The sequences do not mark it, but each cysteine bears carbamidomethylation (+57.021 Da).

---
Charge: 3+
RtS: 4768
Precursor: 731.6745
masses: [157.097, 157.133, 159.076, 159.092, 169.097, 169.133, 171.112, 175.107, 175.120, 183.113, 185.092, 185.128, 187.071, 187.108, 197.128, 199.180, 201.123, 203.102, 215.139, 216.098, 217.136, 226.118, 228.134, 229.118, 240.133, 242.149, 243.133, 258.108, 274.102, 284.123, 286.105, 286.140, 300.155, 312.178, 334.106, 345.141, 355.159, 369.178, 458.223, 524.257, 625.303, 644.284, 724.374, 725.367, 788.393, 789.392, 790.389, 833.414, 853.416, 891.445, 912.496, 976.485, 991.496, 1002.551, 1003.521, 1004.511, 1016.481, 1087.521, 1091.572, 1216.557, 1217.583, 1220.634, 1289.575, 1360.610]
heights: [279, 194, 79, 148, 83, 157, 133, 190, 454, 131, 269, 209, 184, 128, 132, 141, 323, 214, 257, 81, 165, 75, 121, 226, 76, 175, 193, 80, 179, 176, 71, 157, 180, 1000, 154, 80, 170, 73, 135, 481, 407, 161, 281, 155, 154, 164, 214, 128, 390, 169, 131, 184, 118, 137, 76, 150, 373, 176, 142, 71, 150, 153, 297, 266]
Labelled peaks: internal LA-CO (157.133); internal AS (159.076); a2 (175.107); y1 (175.120); internal VT-H2O (183.113); b2-H2O (185.092); internal LA (185.128); internal DA (187.071); internal VT (201.123); b2 (203.102); internal EV (229.118); internal ASD (274.102); y2 (312.178); internal SDM (334.106); internal ASDA (345.141); y4 (524.257); y5 (625.303); y6 (724.374); b8 (833.414); y7 (853.416); y8 (1016.481); y9 (1087.521); y11 (1289.575); y12 (1360.610)
Candidate: TTSDMLALASDAYEVTPDHR
Certainty: 0.99
Lower-ranked matches: nothing close
Formula: C92H145N25O35S
Backbone bonds with an ion: 11 of 19
Protein match: UTP--glucose-1-phosphate uridylyltransferase (PANT1444_LOCUS7697, A0A7S0EEI2)
Location: 11-30
Precursor neutral mass: 2192.002 Da

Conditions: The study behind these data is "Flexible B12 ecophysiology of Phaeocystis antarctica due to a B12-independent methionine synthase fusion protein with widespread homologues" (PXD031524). Species of origin: Phaeocystis antarctica. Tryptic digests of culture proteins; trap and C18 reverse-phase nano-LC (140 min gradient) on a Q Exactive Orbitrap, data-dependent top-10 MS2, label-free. Proteolysis was carried out with trypsin. MS instrument: Q Exactive.